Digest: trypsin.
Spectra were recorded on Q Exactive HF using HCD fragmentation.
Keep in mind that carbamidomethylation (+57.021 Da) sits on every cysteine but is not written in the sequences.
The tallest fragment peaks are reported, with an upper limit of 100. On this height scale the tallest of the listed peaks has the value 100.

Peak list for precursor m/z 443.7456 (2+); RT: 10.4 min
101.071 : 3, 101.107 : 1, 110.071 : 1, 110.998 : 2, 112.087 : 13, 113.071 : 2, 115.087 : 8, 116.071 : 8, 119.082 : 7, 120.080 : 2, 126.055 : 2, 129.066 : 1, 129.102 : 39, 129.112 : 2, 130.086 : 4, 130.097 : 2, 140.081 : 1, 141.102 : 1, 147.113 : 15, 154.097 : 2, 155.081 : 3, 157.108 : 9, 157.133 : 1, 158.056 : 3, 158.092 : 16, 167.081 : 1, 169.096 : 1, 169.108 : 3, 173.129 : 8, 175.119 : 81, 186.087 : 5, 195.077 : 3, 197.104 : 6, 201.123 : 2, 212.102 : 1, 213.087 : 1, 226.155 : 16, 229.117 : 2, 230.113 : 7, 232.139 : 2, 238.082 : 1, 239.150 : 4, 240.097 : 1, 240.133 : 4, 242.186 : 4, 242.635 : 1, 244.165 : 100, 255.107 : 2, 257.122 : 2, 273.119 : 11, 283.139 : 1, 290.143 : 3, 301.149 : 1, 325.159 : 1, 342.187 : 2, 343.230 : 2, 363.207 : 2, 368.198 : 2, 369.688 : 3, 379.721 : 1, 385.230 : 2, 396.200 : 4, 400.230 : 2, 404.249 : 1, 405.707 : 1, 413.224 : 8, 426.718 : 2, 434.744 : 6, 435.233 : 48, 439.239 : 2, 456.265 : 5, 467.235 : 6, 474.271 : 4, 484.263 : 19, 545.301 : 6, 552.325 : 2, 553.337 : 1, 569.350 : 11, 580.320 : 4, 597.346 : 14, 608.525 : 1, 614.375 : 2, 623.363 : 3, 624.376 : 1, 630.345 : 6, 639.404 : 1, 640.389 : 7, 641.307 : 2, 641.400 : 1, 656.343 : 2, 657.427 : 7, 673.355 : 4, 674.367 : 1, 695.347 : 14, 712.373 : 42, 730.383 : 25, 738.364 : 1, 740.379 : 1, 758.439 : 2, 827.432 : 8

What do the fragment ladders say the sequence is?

The precursor m/z of 443.7456 at charge 2+ translates to a neutral mass of 885.477 Da.

y series, C-terminal end first, starting from the mass of water plus a proton (19.018):
y1 175.119: +156.101 = R
y2 290.143: +115.024 = D
y4 474.271: +184.128 = a gap that could be A + L/I
y5 545.301: +71.030 = A
y6 673.355: +128.054 = Q
y7 730.383: +57.028 = G
Subtracting the last y ion from MH+: 156.10 = R

b ladder, starting at 1.007 for a proton, read from the N-terminus:
b 342.187: +341.180 = a stretch that the mass alone does not identify
b 413.224: +71.037 = A
b 484.263: +71.039 = A
b 597.346: +113.083 = L/I
b 712.373: +115.027 = D
Subtracting water and the last b ion from MH+: 156.10 = R

The matched peptide reads RGQAALDR and has a calculated mass of 885.478 Da. The masses do not tell L from I, so that choice is not read from the ladders.

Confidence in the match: confident, 99%
Ions assigned: {"Q immonium": 101.071, "R-NH3 immonium": 112.087, "a1": 129.112, "y1-H2O": 157.108, "y1-NH3": 158.092, "y1": 175.119, "internal GQ": 186.087, "b2-NH3": 197.104, "internal LD-CO": 201.123, "internal LD": 229.117, "b5^2": 242.635, "internal GQA": 257.122, "y2-NH3": 273.119, "y2": 290.143, "b3-NH3": 325.159, "b3": 342.187, "a4": 385.230, "b4-NH3": 396.200, "b4": 413.224, "precursor-H2O^2": 434.744, "precursor-NH3^2": 435.233, "a5": 456.265, "b5-NH3": 467.235, "y4": 474.271, "b5": 484.263, "y5": 545.301, "a6": 569.350, "b6-NH3": 580.320, "b6": 597.346, "y6-NH3": 656.343, "y6": 673.355, "b7-NH3": 695.347, "b7": 712.373, "y7": 730.383}